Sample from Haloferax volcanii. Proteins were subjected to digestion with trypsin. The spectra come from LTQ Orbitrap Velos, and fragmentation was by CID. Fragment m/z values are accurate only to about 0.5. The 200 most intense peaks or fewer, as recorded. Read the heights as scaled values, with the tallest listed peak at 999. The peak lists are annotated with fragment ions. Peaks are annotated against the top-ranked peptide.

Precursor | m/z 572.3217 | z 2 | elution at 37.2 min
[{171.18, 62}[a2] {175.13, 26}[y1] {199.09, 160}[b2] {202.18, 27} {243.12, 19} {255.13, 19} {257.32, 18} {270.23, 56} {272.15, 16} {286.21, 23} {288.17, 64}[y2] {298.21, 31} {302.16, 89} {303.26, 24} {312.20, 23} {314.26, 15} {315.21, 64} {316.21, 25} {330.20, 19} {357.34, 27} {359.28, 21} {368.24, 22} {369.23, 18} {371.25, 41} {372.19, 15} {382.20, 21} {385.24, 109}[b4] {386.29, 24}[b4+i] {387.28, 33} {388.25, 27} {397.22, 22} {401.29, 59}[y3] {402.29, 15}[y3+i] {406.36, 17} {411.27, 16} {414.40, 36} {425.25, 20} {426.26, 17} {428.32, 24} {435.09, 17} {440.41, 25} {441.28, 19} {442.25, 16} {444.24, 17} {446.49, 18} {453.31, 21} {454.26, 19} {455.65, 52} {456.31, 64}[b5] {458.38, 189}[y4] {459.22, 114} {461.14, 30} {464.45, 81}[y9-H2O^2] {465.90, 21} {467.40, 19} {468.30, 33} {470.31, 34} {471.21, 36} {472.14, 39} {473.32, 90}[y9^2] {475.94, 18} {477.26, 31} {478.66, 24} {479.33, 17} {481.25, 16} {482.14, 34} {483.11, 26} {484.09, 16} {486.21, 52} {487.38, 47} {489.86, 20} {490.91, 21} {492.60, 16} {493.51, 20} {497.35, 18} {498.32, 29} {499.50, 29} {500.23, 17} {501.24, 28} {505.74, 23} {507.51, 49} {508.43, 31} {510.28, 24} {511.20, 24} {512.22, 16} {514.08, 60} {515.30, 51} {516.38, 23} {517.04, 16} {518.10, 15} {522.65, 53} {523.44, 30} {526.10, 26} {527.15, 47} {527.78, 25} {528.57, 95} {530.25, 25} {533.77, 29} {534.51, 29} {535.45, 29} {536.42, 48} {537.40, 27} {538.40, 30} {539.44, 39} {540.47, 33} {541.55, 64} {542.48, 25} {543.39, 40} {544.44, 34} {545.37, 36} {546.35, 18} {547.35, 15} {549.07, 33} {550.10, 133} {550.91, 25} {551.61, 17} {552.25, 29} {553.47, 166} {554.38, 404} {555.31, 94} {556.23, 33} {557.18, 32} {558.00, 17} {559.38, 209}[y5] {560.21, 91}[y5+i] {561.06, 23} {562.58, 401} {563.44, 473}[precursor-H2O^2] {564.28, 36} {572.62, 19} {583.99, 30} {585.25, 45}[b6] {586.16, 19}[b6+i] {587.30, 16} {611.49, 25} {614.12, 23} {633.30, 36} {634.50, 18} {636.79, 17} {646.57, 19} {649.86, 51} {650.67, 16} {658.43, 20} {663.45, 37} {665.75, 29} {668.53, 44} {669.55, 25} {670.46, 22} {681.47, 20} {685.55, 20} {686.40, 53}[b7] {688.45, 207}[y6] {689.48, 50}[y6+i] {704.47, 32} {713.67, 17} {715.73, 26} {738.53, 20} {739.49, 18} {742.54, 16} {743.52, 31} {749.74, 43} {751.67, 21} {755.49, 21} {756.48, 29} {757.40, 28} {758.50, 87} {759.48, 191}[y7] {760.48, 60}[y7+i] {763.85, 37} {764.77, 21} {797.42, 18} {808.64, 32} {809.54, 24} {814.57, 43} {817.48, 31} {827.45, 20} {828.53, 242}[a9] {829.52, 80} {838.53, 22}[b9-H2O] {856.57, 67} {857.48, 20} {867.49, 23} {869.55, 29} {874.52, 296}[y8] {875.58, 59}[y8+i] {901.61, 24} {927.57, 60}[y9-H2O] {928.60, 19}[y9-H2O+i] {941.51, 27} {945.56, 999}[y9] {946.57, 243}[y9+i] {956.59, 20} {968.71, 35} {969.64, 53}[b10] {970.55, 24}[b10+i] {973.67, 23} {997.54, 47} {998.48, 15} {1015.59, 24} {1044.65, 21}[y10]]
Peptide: VVADAETGLIR
How sure: secure, 99%
PTMs: none
Calculated monoisotopic mass: 1142.6295 Da
Precursor mass error: -0.6 ppm
Matched intensity: 42%
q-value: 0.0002
Order not shown by the fragments: none